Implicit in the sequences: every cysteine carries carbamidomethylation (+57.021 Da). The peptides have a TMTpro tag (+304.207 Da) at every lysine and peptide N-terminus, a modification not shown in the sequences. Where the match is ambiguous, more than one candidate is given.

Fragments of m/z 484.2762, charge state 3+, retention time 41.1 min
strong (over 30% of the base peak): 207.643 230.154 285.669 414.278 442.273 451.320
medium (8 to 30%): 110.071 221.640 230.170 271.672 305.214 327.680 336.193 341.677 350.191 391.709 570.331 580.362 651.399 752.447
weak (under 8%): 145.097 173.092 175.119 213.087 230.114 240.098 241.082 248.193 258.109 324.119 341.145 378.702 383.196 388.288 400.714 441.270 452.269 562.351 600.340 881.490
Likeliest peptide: HQETAEK (99%)
Elemental formula: C50[13C]14H105N13[15N]4O20; Mass error: -0.4 ppm; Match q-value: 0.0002; Species: Homo sapiens; Residues the ladder does not order: none
What each peak is:
y1+	451.320
y2+	580.362
y3+	651.399
y4+	752.447
y5+	881.490
b1+	442.273
b1++	221.640
b2+	570.331
b2++	285.669
b3++	350.191
b4++	400.714
y2-H2O+	562.351
b3-NH3++	341.677
b4-H2O++	391.709
a1+	414.278
int(TA-CO)	145.097
int(TA)	173.092
int(QE-CO)	230.114
int(QE-H2O)	240.098
int(QE)	258.109
imm(H)	110.071
cleaved tag	305.214

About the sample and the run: The sample derives from Homo sapiens. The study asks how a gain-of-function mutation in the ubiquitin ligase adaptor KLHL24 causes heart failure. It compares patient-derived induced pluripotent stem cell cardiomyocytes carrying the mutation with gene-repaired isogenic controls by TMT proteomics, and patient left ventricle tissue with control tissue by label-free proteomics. Enzyme: trypsin. Spectra from Orbitrap Exploris 480, fragmentation method HCD.